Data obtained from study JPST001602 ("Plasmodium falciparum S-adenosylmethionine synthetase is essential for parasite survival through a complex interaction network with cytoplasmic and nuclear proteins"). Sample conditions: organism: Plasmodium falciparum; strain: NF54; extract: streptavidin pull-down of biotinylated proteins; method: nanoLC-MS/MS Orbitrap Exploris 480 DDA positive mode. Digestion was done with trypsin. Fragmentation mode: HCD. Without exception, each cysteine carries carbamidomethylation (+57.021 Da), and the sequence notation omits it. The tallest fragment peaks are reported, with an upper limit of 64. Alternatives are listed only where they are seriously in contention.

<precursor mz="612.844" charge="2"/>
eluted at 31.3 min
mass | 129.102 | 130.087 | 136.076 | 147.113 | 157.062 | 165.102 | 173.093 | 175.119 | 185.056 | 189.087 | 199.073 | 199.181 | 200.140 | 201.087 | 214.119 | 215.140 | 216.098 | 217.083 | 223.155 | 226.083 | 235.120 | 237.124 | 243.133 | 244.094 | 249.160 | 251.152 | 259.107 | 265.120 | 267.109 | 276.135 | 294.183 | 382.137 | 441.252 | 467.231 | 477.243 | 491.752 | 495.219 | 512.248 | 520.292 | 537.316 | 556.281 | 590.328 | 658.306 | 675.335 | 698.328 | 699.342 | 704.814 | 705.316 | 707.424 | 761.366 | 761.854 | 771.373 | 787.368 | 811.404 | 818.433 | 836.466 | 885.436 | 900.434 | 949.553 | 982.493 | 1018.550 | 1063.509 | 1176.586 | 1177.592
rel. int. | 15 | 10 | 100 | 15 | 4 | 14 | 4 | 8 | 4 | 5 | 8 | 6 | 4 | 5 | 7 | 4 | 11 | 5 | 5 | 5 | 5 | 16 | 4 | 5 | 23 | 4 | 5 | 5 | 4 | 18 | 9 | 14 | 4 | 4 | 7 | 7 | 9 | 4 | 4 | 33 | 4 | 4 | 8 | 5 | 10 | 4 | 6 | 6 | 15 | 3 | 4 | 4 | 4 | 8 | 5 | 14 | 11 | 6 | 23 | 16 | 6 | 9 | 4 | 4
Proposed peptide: FQLEGIPPAPR
Match confidence: 0.99
PTMs: none | Formula: C57H89N15O15 | Calculated mass: 1223.6663 Da | Share of listed intensity explained: 20% | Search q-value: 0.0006 | Observed mass: 1223.673 Da
Peaks accounted for:
y1	175.12
b2-NH3	259.11
b2	276.14
y5-NH3	520.29
y5	537.32
y7	707.42
y8	836.47
y9	949.55
Likely interfering peptide: NEPSEIDFFK (2+, m/z 613.29): y1 147.11, b2 244.09, y2 294.18, y3 441.25, y4 556.28, y7 885.44, y8 982.49